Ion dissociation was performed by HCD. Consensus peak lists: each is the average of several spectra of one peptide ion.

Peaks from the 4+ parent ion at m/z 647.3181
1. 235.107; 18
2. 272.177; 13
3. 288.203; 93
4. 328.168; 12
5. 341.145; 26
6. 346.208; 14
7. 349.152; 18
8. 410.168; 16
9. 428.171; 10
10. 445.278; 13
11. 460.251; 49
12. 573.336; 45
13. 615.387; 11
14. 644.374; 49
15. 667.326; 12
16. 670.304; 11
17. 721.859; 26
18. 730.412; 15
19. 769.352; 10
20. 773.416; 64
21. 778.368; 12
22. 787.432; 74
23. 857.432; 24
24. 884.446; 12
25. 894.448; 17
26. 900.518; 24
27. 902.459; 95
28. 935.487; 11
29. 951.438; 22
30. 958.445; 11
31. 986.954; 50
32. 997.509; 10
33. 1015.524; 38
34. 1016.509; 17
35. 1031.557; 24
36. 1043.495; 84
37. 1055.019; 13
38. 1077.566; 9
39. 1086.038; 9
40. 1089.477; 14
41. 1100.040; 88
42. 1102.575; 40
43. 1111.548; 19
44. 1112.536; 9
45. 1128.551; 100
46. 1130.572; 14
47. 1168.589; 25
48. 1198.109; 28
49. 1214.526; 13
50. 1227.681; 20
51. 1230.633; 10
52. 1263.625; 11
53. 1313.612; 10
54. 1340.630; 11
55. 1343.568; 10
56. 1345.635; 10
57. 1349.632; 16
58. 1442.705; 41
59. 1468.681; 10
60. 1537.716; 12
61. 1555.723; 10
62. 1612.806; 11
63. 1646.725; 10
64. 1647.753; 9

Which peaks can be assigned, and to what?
{"b2": 235.107, "y2": 288.203, "internal-PDQ": 341.145, "b3": 349.152, "internal-PDQS": 428.171, "y4": 460.251, "y5": 573.336, "y6": 644.374, "b12-NH3^2": 670.304, "y13^2": 721.859, "y7": 773.416, "y8-H2O": 884.446, "y8": 902.459, "y10": 1102.575, "y11": 1230.633, "y13": 1442.705, "y15": 1612.806}

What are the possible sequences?
SFNLDLM[Oxidation]HGLPDQSLEEALGDLR
Match probability: 0.95

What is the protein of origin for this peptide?
Heme chaperone HemW (hemW, P52062), residues 159 to 181.

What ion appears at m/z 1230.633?
That peak, m/z 1230.633, is y11: the last 11 residues (QSLEEALGDLR), charge 1+.

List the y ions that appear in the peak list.
y2, y4, y5, y6, y7, y8, y10, y11, y13 and y15.

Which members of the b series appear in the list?
b2 and b3.